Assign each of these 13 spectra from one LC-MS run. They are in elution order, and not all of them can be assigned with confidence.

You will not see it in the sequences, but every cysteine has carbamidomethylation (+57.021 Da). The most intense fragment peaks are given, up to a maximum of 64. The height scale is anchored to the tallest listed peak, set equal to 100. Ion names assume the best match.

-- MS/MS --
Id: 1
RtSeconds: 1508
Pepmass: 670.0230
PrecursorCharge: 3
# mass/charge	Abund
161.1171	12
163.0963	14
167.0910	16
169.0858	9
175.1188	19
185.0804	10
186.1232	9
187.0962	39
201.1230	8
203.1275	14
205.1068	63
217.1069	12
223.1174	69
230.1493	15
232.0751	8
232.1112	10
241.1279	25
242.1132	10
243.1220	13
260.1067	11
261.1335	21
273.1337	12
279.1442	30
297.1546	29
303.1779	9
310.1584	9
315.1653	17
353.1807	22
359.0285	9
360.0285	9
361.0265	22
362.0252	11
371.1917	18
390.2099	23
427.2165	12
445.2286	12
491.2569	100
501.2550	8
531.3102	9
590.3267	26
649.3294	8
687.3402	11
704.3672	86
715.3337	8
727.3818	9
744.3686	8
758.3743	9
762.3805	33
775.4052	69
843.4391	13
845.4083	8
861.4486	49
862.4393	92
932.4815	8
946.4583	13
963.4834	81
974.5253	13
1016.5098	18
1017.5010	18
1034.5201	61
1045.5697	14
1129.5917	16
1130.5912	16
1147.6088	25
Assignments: {"y1+": 175.1188, "y2+": 303.1779, "y3+": 390.2099, "y4+": 491.2569, "y5+": 590.3267, "y6+": 704.3672, "y7+": 775.4052, "y8+": 862.4393, "y9+": 963.4834, "y10+": 1034.5201, "y11+": 1147.6088, "b2+": 230.1493, "b5+": 531.3102, "b7+": 762.3805, "b8+": 861.4486, "b9+": 974.5253, "b10+": 1045.5697, "y3-NH3++": 187.0962, "y6-NH3+": 687.3402, "y7-NH3+": 758.3743, "y8-NH3+": 845.4083, "y9-NH3+": 946.4583, "y10-H2O+": 1016.5098, "y10-NH3+": 1017.5010, "b7-H2O+": 744.3686, "b8-H2O+": 843.4391, "b11-NH3+": 1129.5917, "internal-SI": 201.1230, "internal-AC": 232.0751, "internal-CV-CO": 232.1112, "internal-CV": 260.1067, "internal-NVT-H2O": 297.1546, "internal-NVT": 315.1653, "b11-NH3+ M+1": 1130.5912}
Suggested sequence: TKSITACVLATSANVTSQR
Chance of being right: 99%
Chemical formula: C82H146N26O30S | Calculated mass: 2007.0419 Da | Precursor error: +2.6 ppm | Intensity explained: 66%

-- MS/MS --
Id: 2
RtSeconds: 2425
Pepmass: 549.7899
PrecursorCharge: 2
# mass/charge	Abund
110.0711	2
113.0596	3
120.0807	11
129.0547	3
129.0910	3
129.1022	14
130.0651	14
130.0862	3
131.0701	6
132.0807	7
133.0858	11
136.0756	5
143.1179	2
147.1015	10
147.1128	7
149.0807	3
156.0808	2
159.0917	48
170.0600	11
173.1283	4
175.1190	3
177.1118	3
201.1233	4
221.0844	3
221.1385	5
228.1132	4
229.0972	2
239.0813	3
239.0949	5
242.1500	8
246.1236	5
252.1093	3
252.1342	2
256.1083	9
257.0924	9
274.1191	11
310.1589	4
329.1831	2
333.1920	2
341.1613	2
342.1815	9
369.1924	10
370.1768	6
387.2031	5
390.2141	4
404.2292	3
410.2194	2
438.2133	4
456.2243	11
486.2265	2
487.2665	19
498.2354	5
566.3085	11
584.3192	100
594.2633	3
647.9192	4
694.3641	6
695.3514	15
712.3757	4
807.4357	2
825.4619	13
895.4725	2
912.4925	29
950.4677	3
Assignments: {"y1+": 147.1128, "y2+": 333.1920, "y3+": 390.2141, "y4+": 487.2665, "y5+": 584.3192, "y6+": 712.3757, "y7+": 825.4619, "y8+": 912.4925, "b2+": 274.1191, "b3+": 387.2031, "y1-H2O+": 129.1022, "y1-NH3+": 130.0862, "y6-NH3+": 695.3514, "y8-NH3+": 895.4725, "b2-H2O+": 256.1083, "b3-H2O+": 369.1924, "b4-NH3+": 498.2354, "a2+": 246.1236, "internal-SL-CO": 173.1283, "internal-SL": 201.1233, "internal-LQ": 242.1500, "internal-PPG": 252.1342, "internal-SLQ": 329.1831, "internal-PGW": 341.1613, "internal-PPGW": 438.2133, "imm(W)": 159.0917}
Suggested sequence: WSLQPPGWK
Chance of being right: 99%
Chemical formula: C54H75N13O12 | Calculated mass: 1097.5658 Da | Precursor error: -0.5 ppm | Intensity explained: 63%

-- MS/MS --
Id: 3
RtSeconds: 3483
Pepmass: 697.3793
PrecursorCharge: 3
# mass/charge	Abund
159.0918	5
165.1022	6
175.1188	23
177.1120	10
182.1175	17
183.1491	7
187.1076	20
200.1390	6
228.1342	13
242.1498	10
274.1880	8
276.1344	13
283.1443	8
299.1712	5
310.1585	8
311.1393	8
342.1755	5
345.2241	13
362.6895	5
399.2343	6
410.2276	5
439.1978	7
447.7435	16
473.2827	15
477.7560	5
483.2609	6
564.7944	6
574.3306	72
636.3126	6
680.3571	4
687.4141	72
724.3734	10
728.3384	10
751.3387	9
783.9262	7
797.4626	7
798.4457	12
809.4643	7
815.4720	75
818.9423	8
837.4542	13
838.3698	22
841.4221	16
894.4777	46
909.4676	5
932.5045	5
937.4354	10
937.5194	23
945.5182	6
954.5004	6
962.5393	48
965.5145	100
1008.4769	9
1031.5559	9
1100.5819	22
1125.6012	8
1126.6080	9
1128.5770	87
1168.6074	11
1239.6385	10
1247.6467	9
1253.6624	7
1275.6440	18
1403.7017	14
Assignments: {"y1+": 175.1188, "y2+": 274.1880, "y3+": 345.2241, "y4+": 473.2827, "y5+": 574.3306, "y6+": 687.4141, "y7+": 815.4720, "y8+": 962.5393, "y9+": 1125.6012, "y11+": 1253.6624, "b7+": 724.3734, "b7++": 362.6895, "b8+": 837.4542, "b9+": 894.4777, "b9++": 447.7435, "b10+": 965.5145, "b10++": 483.2609, "b11+": 1128.5770, "b11++": 564.7944, "b12+": 1275.6440, "b13+": 1403.7017, "y7-H2O+": 797.4626, "y7-NH3+": 798.4457, "y7-H2O++": 399.2343, "y8-NH3+": 945.5182, "b8-H2O++": 410.2276, "a8+": 809.4643, "a10+": 937.5194, "a11+": 1100.5819, "a12+": 1247.6467, "internal-QL": 242.1498, "internal-FQ": 276.1344, "internal-YF-CO": 283.1443, "internal-QAV": 299.1712, "internal-YF": 311.1393, "internal-YFQ": 439.1978, "y9+ M+1": 1126.6080}
Suggested sequence: (-17.03)-QAGLRQSLGAYFQLTQAVR
Chance of being right: 99%
Chemical formula: C93H148N28O27 | Calculated mass: 2089.1069 Da | Precursor error: +4.4 ppm | Intensity explained: 77%

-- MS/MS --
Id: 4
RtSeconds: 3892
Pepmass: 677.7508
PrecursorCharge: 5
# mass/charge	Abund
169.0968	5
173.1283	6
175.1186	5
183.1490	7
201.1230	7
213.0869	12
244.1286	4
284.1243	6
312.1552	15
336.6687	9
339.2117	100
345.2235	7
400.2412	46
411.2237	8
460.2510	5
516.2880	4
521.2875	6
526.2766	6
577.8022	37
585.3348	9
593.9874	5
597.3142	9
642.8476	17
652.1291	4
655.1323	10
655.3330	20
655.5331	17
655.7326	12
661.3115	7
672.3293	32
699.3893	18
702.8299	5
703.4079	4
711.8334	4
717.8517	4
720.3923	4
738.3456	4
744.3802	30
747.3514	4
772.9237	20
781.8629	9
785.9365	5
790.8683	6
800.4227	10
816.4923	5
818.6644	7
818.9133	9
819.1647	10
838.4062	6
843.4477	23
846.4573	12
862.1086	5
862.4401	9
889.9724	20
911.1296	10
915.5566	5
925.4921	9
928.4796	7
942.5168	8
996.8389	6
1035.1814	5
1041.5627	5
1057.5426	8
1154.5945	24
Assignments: {"y1+": 175.1186, "y3+": 345.2235, "y4+": 460.2510, "y6+": 672.3293, "y6++": 336.6687, "y7+": 800.4227, "y8+": 928.4796, "y9+": 1041.5627, "y9++": 521.2875, "y10++": 585.3348, "y11++": 642.8476, "y12++": 699.3893, "y13++": 772.9237, "y14++": 846.4573, "y15++": 889.9724, "y16++": 925.4921, "y22+++": 862.1086, "y23+++": 911.1296, "y26+++": 996.8389, "y27+++": 1035.1814, "y29^5": 655.1323, "b13++": 717.8517, "b23+++": 862.4401, "b16-H2O++": 838.4062, "a2+": 183.1490, "internal-PAD": 284.1243, "y29^5 M+1": 655.3330, "y29^5 M+2": 655.5331, "y29^5 M+3": 655.7326}
Suggested sequence: IPADGSLFGRYEQTASFFIDKLQKPDDVAR
Chance of being right: 99%
Chemical formula: C153H234N40O47 | Calculated mass: 3383.7150 Da | Precursor error: +0.8 ppm | Intensity explained: 41%
Probable co-eluting peptide: VTPDVVFAFGFR (2+, m/z 677.86): b2+ 201.1230, y4+ 526.2766, y5+ 597.3142, y6+ 744.3802, y7+ 843.4477, y8+ 942.5168, y9+ 1057.5426, y10+ 1154.5945

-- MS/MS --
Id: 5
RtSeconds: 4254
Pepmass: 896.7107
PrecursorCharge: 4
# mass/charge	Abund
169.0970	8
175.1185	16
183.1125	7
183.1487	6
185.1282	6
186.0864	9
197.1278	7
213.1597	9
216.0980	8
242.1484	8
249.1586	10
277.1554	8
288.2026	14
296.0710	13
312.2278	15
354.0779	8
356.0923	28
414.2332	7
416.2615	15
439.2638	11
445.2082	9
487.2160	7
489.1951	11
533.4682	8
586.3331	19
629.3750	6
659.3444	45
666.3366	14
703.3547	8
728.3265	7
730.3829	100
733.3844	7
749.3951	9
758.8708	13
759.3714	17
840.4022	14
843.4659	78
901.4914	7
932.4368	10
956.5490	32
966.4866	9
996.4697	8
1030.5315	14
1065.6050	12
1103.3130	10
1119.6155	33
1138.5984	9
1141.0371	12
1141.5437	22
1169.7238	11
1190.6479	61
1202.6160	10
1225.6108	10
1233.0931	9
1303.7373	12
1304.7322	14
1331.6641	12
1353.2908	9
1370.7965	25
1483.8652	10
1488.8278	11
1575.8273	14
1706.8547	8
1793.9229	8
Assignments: {"y1+": 175.1185, "y2+": 288.2026, "y3+": 416.2615, "y5+": 659.3444, "y6+": 730.3829, "y7+": 843.4659, "y8+": 956.5490, "y9+": 1119.6155, "y10+": 1190.6479, "y11+": 1303.7373, "y13+": 1488.8278, "b6+": 586.3331, "b9+": 901.4914, "b10+": 1030.5315, "b12+": 1202.6160, "b13+": 1331.6641, "b13++": 666.3366, "b15++": 758.8708, "b16++": 840.4022, "b22++": 1141.0371, "b24++": 1233.0931, "b19-NH3++": 996.4697, "internal-PA": 169.0970, "internal-AI": 185.1282, "internal-GQ": 186.0864, "internal-VP": 197.1278, "internal-QL": 242.1484, "internal-YL-CO": 249.1586, "internal-YL": 277.1554, "internal-PGGKV": 439.2638, "internal-PAFE": 445.2082, "b15++ M+1": 759.3714, "b22++ M+1": 1141.5437, "y11+ M+1": 1304.7322}
Suggested sequence: FPGGKVPAFETAEGQYLSESNAIAYLLANEQLR
Chance of being right: 99%
Chemical formula: C162H247N41O51 | Calculated mass: 3582.7995 Da | Precursor error: +4.0 ppm | Intensity explained: 69%

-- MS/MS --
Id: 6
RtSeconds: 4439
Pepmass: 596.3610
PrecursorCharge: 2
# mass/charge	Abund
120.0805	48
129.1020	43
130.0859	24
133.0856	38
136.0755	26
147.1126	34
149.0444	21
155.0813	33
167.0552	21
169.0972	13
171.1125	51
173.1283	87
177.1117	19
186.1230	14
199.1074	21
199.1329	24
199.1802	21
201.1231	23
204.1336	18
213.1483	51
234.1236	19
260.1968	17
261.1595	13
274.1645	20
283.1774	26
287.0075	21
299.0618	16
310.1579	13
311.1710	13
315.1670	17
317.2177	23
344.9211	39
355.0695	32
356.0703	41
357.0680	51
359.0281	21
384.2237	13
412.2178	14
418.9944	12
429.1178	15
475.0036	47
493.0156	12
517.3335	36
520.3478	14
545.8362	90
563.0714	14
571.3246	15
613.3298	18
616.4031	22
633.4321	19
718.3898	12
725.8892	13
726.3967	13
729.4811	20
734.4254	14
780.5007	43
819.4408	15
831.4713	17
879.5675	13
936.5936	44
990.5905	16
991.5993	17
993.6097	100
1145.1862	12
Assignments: {"y1+": 147.1126, "y2+": 260.1968, "y4+": 520.3478, "y5+": 633.4321, "y5++": 317.2177, "y6+": 780.5007, "y7+": 879.5675, "y8+": 936.5936, "y9+": 993.6097, "y10++": 545.8362, "b2+": 199.1074, "b5+": 412.2178, "b8+": 819.4408, "y1-H2O+": 129.1020, "y1-NH3+": 130.0859, "y5-NH3+": 616.4031, "a2+": 171.1125, "a5+": 384.2237, "internal-PGGV": 311.1710, "internal-PGGVFL": 571.3246, "imm(F)": 120.0805}
Suggested sequence: TPGGVFLFLIK
Chance of being right: 99%
Chemical formula: C60H94N12O13 | Calculated mass: 1190.7063 Da | Precursor error: +0.9 ppm | Intensity explained: 40%

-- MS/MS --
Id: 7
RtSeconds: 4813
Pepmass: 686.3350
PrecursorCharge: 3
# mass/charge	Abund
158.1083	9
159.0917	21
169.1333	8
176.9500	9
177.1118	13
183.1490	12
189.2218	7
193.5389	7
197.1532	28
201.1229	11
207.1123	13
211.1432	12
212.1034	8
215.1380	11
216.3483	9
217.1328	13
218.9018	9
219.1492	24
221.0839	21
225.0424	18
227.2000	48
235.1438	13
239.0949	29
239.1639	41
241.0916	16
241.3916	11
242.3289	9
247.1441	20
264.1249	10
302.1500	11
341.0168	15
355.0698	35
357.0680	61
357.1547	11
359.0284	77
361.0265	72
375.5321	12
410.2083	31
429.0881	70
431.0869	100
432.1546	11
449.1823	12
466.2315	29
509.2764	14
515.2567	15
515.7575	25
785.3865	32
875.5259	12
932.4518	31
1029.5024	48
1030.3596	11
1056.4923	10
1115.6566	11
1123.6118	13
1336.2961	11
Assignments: {"y4+": 466.2315, "y7+": 785.3865, "y8+": 932.4518, "y9+": 1029.5024, "y9++": 515.2567, "b2+": 247.1441, "b3+": 410.2083, "b4+": 509.2764, "a2+": 219.1492, "internal-PFG": 302.1500, "internal-WFD": 449.1823, "imm(W)": 159.0917}
Suggested sequence: VFYVWFDAPFGYVSMTK
Chance of being right: 90%
Chemical formula: C103H137N19O24S | Calculated mass: 2055.9805 Da | Precursor error: +1.3 ppm | Intensity explained: 23%

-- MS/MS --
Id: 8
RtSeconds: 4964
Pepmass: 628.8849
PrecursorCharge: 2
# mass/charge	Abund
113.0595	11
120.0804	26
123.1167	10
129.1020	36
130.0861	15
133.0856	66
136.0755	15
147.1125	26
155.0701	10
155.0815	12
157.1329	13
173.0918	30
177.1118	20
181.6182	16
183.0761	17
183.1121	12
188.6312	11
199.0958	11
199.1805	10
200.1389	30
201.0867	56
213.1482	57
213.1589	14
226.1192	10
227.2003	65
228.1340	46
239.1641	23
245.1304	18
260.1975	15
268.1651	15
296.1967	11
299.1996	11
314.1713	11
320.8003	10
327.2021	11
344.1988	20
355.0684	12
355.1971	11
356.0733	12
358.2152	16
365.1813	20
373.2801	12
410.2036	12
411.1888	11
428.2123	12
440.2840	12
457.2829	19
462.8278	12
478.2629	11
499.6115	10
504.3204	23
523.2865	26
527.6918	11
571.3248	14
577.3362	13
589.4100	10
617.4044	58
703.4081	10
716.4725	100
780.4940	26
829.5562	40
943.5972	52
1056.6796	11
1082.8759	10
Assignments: {"y1+": 147.1125, "y2+": 260.1975, "y3+": 373.2801, "y4+": 504.3204, "y5+": 617.4044, "y6+": 716.4725, "y7+": 829.5562, "y8+": 943.5972, "y9+": 1056.6796, "b2+": 201.0867, "b3+": 314.1713, "b4+": 428.2123, "y1-H2O+": 129.1020, "y1-NH3+": 130.0861, "b2-H2O+": 183.0761, "b4-H2O+": 410.2036, "b4-NH3+": 411.1888, "b5-H2O+": 523.2865, "a2+": 173.0918, "internal-NIV": 327.2021, "internal-VLM": 344.1988, "internal-LML": 358.2152, "internal-LNIV": 440.2840, "internal-IVLM": 457.2829}
Suggested sequence: EALNIVLMLIK
Chance of being right: 99%
Chemical formula: C58H105N13O15S | Calculated mass: 1255.7574 Da | Precursor error: -1.7 ppm | Intensity explained: 47%

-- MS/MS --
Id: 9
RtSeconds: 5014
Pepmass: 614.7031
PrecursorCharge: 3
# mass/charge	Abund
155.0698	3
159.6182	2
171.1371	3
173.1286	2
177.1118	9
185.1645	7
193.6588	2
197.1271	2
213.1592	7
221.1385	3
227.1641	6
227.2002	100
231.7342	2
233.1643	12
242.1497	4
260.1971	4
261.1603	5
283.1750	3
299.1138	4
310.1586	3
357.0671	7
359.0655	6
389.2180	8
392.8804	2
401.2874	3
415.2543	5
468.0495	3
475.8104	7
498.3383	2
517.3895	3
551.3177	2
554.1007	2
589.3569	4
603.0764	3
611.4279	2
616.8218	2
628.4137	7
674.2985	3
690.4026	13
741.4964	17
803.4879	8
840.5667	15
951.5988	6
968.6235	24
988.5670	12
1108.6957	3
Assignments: {"y2+": 260.1971, "y5+": 589.3569, "y6+": 690.4026, "y7+": 803.4879, "y9+": 988.5670, "b2+": 213.1592, "a2+": 185.1645}
Suggested sequence: VLLGLSASIGQLTESLIK
Chance of being right: 90%
Chemical formula: C83H148N20O26 | Calculated mass: 1841.0874 Da | Precursor error: +0.1 ppm | Intensity explained: 16%
Probable co-eluting peptide: FLQVLNLILR (2+, m/z 614.89): b2+ 261.1603, b3+ 389.2180, y3+ 401.2874, y5+ 628.4137, y6+ 741.4964, y7+ 840.5667, y8+ 968.6235

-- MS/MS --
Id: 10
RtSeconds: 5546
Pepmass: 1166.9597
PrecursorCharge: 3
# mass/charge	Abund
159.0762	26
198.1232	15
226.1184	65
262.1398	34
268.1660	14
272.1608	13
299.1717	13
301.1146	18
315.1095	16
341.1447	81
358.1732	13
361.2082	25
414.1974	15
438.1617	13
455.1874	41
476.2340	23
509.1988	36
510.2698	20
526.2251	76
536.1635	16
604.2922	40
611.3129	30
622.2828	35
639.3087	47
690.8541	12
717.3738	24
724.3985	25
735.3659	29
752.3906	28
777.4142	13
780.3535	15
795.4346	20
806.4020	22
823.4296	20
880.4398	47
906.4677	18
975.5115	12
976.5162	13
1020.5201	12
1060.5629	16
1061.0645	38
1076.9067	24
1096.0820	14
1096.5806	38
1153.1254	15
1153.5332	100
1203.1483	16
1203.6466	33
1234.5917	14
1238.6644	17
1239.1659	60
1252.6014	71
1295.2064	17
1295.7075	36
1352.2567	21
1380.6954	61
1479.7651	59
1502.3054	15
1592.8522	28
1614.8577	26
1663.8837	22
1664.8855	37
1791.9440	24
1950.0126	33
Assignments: {"y2+": 262.1398, "y3+": 361.2082, "y4+": 476.2340, "y5+": 604.2922, "y6+": 717.3738, "y7+": 880.4398, "y10+": 1153.5332, "y11+": 1252.6014, "y12+": 1380.6954, "y12++": 690.8541, "y13+": 1479.7651, "y14+": 1592.8522, "y15+": 1663.8837, "y17+": 1791.9440, "y19+": 1950.0126, "y19++": 975.5115, "y21++": 1060.5629, "y22++": 1096.0820, "y24++": 1203.1483, "y25++": 1238.6644, "y26++": 1295.2064, "b2+": 159.0762, "b3+": 272.1608, "y11-H2O+": 1234.5917, "b8-NH3+": 780.3535, "internal-PQ-CO": 198.1232, "internal-PQ": 226.1184, "internal-NAL": 299.1717, "internal-DNA": 301.1146, "internal-PQD": 341.1447, "internal-DNAL": 414.1974, "internal-PQDN": 455.1874, "internal-PQDNA": 526.2251, "internal-PQDNAL": 639.3087, "y21++ M+1": 1061.0645, "y24++ M+1": 1203.6466, "y26++ M+1": 1295.7075, "y15+ M+1": 1664.8855}
Suggested sequence: SALPQDNALLATLAGLGTGAAIVKVGTDYIQDVDK
Chance of being right: 99%
Chemical formula: C154H256N40O52 | Calculated mass: 3497.8617 Da | Precursor error: -1.3 ppm | Intensity explained: 68%

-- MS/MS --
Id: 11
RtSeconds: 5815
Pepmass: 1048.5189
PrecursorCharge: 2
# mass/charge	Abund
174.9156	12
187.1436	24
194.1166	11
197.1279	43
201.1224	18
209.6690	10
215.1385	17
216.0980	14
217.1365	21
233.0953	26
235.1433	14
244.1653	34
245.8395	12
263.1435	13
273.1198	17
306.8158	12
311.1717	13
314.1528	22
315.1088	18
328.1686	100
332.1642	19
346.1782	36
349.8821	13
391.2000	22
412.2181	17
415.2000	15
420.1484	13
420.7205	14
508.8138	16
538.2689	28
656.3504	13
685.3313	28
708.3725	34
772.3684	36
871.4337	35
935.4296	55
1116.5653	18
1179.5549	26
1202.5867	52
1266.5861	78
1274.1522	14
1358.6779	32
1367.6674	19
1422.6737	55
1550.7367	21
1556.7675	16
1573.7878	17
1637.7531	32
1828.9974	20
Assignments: {"y2+": 244.1653, "y3+": 391.2000, "y4+": 538.2689, "y5+": 685.3313, "y6+": 772.3684, "y7+": 935.4296, "y9+": 1179.5549, "y10+": 1266.5861, "y12+": 1422.6737, "y13+": 1550.7367, "y14+": 1637.7531, "b2+": 215.1385, "b3+": 346.1782, "y6-CH4SO+": 708.3725, "y7-CH4SO+": 871.4337, "y10-CH4SO+": 1202.5867, "y12-CH4SO+": 1358.6779, "b2-H2O+": 197.1279, "b3-H2O+": 328.1686, "a2+": 187.1436, "internal-LS": 201.1224, "internal-SQ": 216.0980, "internal-TM": 233.0953, "internal-SQG": 273.1198, "internal-MLS-H2O": 314.1528, "internal-MLS": 332.1642}
Suggested sequence: ITMLSQGVSMLYSFFM(+15.99)PK
Chance of being right: 99%
Chemical formula: C96H150N20O26S3 | Calculated mass: 2095.0192 Da | Precursor error: +1.9 ppm | Intensity explained: 73%

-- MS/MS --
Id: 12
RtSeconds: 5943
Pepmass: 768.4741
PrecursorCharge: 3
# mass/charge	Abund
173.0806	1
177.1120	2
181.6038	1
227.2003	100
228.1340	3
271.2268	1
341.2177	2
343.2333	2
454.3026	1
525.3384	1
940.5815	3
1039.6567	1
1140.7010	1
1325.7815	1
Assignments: {"y3+": 343.2333, "y9+": 940.5815, "y10+": 1039.6567, "y11+": 1140.7010, "y13+": 1325.7815, "b3+": 228.1340, "b4+": 341.2177, "b5+": 454.3026}
Suggested sequence: GAVLLLAGVALNATVGSVLLQPVK
Chance of being right: 90%
Chemical formula: C106H187N27O29 | Calculated mass: 2302.3988 Da | Precursor error: +0.7 ppm | Intensity explained: 12%

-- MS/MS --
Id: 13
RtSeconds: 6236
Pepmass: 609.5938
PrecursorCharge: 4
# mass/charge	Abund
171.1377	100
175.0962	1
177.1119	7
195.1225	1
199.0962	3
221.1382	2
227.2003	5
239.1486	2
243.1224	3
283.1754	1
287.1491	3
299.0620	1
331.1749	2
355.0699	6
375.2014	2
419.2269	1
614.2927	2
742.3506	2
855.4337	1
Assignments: {"y4+": 614.2927, "y5+": 742.3506, "y6+": 855.4337}
Suggested sequence: LKDEVNVVKTIELVLQYFER
Chance of being right: 60%

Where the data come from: Source organism: Drosophila melanogaster. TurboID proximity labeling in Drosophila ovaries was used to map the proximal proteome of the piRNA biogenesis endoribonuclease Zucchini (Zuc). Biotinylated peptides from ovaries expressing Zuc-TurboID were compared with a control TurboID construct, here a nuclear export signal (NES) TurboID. Conditions of this sample: material: ovary; extract: streptavidin-enriched biotinylated peptides. Enzyme: trypsin. The fragmentation method was HCD, and the measurements were made on Orbitrap Eclipse.